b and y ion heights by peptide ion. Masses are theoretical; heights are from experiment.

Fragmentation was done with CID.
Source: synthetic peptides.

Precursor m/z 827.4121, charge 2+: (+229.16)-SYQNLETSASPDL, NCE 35
m/z:247.129 | height:10 | id:y2
m/z:344.182 | height:519 | id:y3
m/z:431.214 | height:370 | id:y4
m/z:502.251 | height:60 | id:y5
m/z:589.283 | height:80 | id:y6
m/z:608.324 | height:30 | id:b3
m/z:690.330 | height:180 | id:y7
m/z:722.367 | height:40 | id:b4
m/z:835.451 | height:70 | id:b5
m/z:932.457 | height:10 | id:y9
m/z:964.494 | height:240 | id:b6
m/z:1046.500 | height:10 | id:y10
m/z:1065.541 | height:190 | id:b7
m/z:1152.573 | height:140 | id:b8
m/z:1223.611 | height:579 | id:b9
m/z:1310.643 | height:999 | id:b10

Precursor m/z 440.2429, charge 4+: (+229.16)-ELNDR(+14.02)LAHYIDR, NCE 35
m/z:175.119 | height:80 | id:y1
m/z:283.650 | height:120 | id:y4^2
m/z:290.146 | height:140 | id:y2
m/z:352.180 | height:50 | id:y5^2
m/z:353.202 | height:90 | id:y8^3
m/z:359.213 | height:30 | id:b1
m/z:387.698 | height:20 | id:y6^2
m/z:391.544 | height:20 | id:y9^3
m/z:398.226 | height:280 | id:b8^3
m/z:403.230 | height:290 | id:y3
m/z:429.558 | height:50 | id:y10^3
m/z:452.580 | height:40 | id:b9^3
m/z:467.253 | height:20 | id:y11^3
m/z:472.297 | height:30 | id:b2
m/z:490.275 | height:30 | id:b10^3
m/z:492.787 | height:50 | id:b6^2
m/z:528.306 | height:779 | id:b7^2
m/z:529.299 | height:140 | id:y8^2
m/z:566.293 | height:330 | id:y4
m/z:596.835 | height:999 | id:b8^2
m/z:678.367 | height:50 | id:b9^2
m/z:700.376 | height:10 | id:y11^2
m/z:701.367 | height:50 | id:b4
m/z:703.352 | height:10 | id:y5

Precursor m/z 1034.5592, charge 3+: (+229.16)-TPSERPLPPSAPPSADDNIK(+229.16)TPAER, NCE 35
m/z:331.218 | height:90 | id:b1
m/z:400.727 | height:26 | id:b5^2
m/z:465.782 | height:51 | id:y6^2
m/z:472.251 | height:141 | id:y4
m/z:505.795 | height:51 | id:b7^2
m/z:515.303 | height:13 | id:b3
m/z:522.324 | height:64 | id:y7^2
m/z:554.322 | height:38 | id:b8^2
m/z:573.299 | height:90 | id:y5
m/z:579.346 | height:999 | id:y8^2
m/z:602.848 | height:26 | id:b9^2
m/z:636.859 | height:845 | id:y9^2
m/z:644.345 | height:128 | id:b4
m/z:646.364 | height:115 | id:b10^2
m/z:681.883 | height:230 | id:b11^2
m/z:694.373 | height:64 | id:y10^2
m/z:730.409 | height:115 | id:b12^2
m/z:773.407 | height:90 | id:y12^2
m/z:778.935 | height:13 | id:b13^2
m/z:800.446 | height:128 | id:b5
m/z:822.451 | height:141 | id:b14^2
m/z:857.970 | height:102 | id:b15^2
m/z:870.460 | height:858 | id:y14^2
m/z:897.499 | height:38 | id:b6
m/z:905.978 | height:166 | id:y15^2
m/z:915.483 | height:756 | id:b16^2
m/z:930.557 | height:141 | id:y6
m/z:949.495 | height:64 | id:y16^2
m/z:972.997 | height:756 | id:b17^2
m/z:998.021 | height:64 | id:y17^2
m/z:1010.583 | height:307 | id:b7
m/z:1043.641 | height:64 | id:y7
m/z:1046.547 | height:256 | id:y18^2
m/z:1086.560 | height:64 | id:b19^2
m/z:1103.089 | height:13 | id:y19^2
m/z:1107.636 | height:13 | id:b8
m/z:1151.616 | height:141 | id:y20^2
m/z:1157.684 | height:589 | id:y8
m/z:1204.689 | height:13 | id:b9
m/z:1229.666 | height:333 | id:y21^2
m/z:1265.189 | height:333 | id:b20^2
m/z:1272.711 | height:538 | id:y9
m/z:1291.721 | height:77 | id:b10
m/z:1294.188 | height:128 | id:y22^2
m/z:1315.713 | height:192 | id:b21^2
m/z:1362.758 | height:487 | id:b11
m/z:1364.240 | height:218 | id:b22^2
m/z:1386.230 | height:461 | id:y24^2
m/z:1387.738 | height:166 | id:y10
m/z:1399.758 | height:64 | id:b23^2
m/z:1458.775 | height:51 | id:y11
m/z:1459.811 | height:26 | id:b12
m/z:1464.279 | height:999 | id:b24^2
m/z:1545.807 | height:64 | id:y12
m/z:1642.860 | height:141 | id:y13
m/z:1643.895 | height:102 | id:b14
m/z:1714.932 | height:26 | id:b15
m/z:1739.913 | height:192 | id:y14
m/z:1810.950 | height:26 | id:y15
m/z:1829.959 | height:333 | id:b16
m/z:1897.982 | height:26 | id:y16
m/z:1944.986 | height:346 | id:b17
m/z:1995.034 | height:26 | id:y17

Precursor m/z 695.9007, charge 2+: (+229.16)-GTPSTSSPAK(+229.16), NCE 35
m/z:287.192 | height:150 | id:b1
m/z:376.276 | height:280 | id:y1
m/z:388.239 | height:490 | id:b2
m/z:410.242 | height:20 | id:y6^2
m/z:447.313 | height:40 | id:y2
m/z:453.758 | height:40 | id:y7^2
m/z:485.292 | height:20 | id:b3
m/z:502.285 | height:30 | id:y8^2
m/z:544.366 | height:569 | id:y3
m/z:552.809 | height:70 | id:y9^2
m/z:572.324 | height:130 | id:b4
m/z:631.398 | height:839 | id:y4
m/z:673.372 | height:330 | id:b5
m/z:718.430 | height:190 | id:y5
m/z:760.404 | height:120 | id:b6
m/z:819.477 | height:170 | id:y6
m/z:847.436 | height:260 | id:b7
m/z:906.509 | height:90 | id:y7
m/z:1003.562 | height:999 | id:y8
m/z:1015.526 | height:130 | id:b9
m/z:1104.610 | height:50 | id:y9

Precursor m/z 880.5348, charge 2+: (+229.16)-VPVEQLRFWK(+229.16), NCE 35
m/z:329.239 | height:220 | id:b1
m/z:376.276 | height:50 | id:y1
m/z:525.360 | height:10 | id:b3
m/z:526.327 | height:10 | id:b7^2
m/z:553.837 | height:60 | id:y6^2
m/z:562.355 | height:20 | id:y2
m/z:618.359 | height:10 | id:y7^2
m/z:654.402 | height:60 | id:b4
m/z:692.901 | height:30 | id:b9^2
m/z:709.423 | height:60 | id:y3
m/z:716.419 | height:480 | id:y9^2
m/z:782.461 | height:30 | id:b5
m/z:865.525 | height:50 | id:y4
m/z:895.545 | height:20 | id:b6
m/z:978.609 | height:10 | id:y5
m/z:1051.646 | height:30 | id:b7
m/z:1106.667 | height:80 | id:y6
m/z:1198.715 | height:20 | id:b8
m/z:1235.710 | height:20 | id:y7
m/z:1334.778 | height:10 | id:y8
m/z:1384.794 | height:40 | id:b9
m/z:1431.831 | height:999 | id:y9

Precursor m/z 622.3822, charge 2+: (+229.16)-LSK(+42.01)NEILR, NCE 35
m/z:175.119 | height:40 | id:y1
m/z:288.203 | height:50 | id:y2
m/z:343.254 | height:330 | id:b1
m/z:357.721 | height:80 | id:b4^2
m/z:401.287 | height:490 | id:y3
m/z:422.242 | height:190 | id:b5^2
m/z:430.286 | height:150 | id:b2
m/z:478.784 | height:20 | id:b6^2
m/z:530.330 | height:70 | id:y4
m/z:535.326 | height:20 | id:b7^2
m/z:600.392 | height:310 | id:b3
m/z:644.373 | height:120 | id:y5
m/z:714.435 | height:250 | id:b4
m/z:814.478 | height:140 | id:y6
m/z:843.477 | height:999 | id:b5
m/z:901.510 | height:649 | id:y7
m/z:956.561 | height:539 | id:b6
m/z:1069.646 | height:380 | id:b7

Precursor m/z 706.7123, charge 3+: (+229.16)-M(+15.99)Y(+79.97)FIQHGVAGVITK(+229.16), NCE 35
m/z:345.242 | height:50 | id:y4^2
m/z:376.276 | height:559 | id:y1
m/z:377.206 | height:120 | id:b1
m/z:477.323 | height:519 | id:y2
m/z:487.316 | height:50 | id:y8^2
m/z:555.845 | height:250 | id:y9^2
m/z:573.256 | height:280 | id:b6^2
m/z:590.407 | height:759 | id:y3
m/z:601.767 | height:300 | id:b7^2
m/z:619.875 | height:310 | id:y10^2
m/z:620.235 | height:150 | id:b2
m/z:651.301 | height:999 | id:b8^2
m/z:676.417 | height:220 | id:y11^2
m/z:686.820 | height:679 | id:b9^2
m/z:689.476 | height:729 | id:y4
m/z:715.331 | height:839 | id:b10^2
m/z:746.497 | height:739 | id:y5
m/z:749.951 | height:20 | id:y12^2
m/z:764.865 | height:919 | id:b11^2
m/z:767.304 | height:120 | id:b3
m/z:817.534 | height:709 | id:y6
m/z:821.407 | height:509 | id:b12^2
m/z:871.466 | height:200 | id:y13^2
m/z:880.388 | height:120 | id:b4
m/z:916.603 | height:170 | id:y7
m/z:973.624 | height:380 | id:y8
m/z:1008.446 | height:220 | id:b5
m/z:1145.505 | height:40 | id:b6
m/z:1202.527 | height:20 | id:b7
m/z:1238.742 | height:50 | id:y10
m/z:1301.595 | height:10 | id:b8